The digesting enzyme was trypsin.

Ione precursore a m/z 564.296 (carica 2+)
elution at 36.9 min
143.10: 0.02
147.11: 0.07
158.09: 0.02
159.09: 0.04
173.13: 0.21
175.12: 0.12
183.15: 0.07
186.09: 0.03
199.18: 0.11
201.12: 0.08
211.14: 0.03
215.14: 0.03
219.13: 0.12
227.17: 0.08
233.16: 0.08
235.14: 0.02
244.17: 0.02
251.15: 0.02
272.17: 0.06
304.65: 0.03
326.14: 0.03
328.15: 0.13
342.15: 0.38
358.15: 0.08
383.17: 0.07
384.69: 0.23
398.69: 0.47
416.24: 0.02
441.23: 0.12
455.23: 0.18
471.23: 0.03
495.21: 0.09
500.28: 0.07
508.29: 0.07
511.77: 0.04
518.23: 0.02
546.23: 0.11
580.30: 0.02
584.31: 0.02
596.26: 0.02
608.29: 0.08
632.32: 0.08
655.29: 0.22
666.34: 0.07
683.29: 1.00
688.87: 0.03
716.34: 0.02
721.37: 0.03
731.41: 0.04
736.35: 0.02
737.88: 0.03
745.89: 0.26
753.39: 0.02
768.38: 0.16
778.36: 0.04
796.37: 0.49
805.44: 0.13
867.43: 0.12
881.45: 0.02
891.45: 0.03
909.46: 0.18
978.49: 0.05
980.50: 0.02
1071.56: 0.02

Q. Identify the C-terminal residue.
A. Serine, symbol S.

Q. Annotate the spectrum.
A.
y2 219.13
b3 326.14
b4 383.17
b5 546.23
b6 683.29
b6^2 342.15
b7 796.37
b7^2 398.69
b8 909.46
b8^2 455.23
b9^2 511.77
y2-H2O 201.12
b7-H2O 778.36
b8-H2O 891.45
a5 518.23
a6 655.29
a7 768.38
a8 881.45
int(II-CO) 199.18
int(II) 227.17
int(HI) 251.15
int(HGY) 358.15
int(GYHI) 471.23
int(HGYH) 495.21

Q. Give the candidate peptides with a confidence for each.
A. STHGYHIILS - confident

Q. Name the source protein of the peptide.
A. Peptidyl-prolyl cis-trans isomerase (At1g26550, A0A178WE75), residues 128 to 137.

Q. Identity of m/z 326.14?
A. That's b3 at m/z 326.14, in other words the first 3 residues (STH), charge 1+.